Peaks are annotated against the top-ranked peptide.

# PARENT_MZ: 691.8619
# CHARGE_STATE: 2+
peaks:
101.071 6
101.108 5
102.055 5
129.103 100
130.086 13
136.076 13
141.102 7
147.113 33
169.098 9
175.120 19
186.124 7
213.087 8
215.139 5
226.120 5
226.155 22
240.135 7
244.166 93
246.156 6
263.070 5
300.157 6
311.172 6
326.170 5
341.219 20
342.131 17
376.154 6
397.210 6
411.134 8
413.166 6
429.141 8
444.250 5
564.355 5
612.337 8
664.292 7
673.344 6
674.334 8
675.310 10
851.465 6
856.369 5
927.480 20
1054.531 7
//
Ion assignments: imm K at 101.108, a1 at 102.055, y1-H2O at 129.103, y1-NH3 at 130.086, y1 at 147.113, y2-H2O at 226.155, y2 at 244.166, int(DIA) at 300.157, b3-H2O at 311.172, int(PDI) at 326.170, int(EPD) at 342.131, int(PDIA) at 397.210, int(GEEP) at 413.166, y8-NH3 at 851.465, b8 at 856.369, y10 at 1054.531
First choice: EAKGEEPDIAVPK (90%)
Mods: none
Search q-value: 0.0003
Protein's organism: Homo sapiens
Observed mass: 1381.709 Da
Residues the ladder does not order: E1-K3, G4-D8, I9-V11

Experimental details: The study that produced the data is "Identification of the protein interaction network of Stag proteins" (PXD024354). The sample was prepared from Homo sapiens. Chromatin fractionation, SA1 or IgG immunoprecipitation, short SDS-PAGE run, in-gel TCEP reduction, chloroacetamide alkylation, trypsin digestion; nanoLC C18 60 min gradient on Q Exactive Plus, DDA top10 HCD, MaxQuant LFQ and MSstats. enzyme=trypsin. Fragment m/z values are singly charged equivalents where a charge could be assigned, and as recorded otherwise.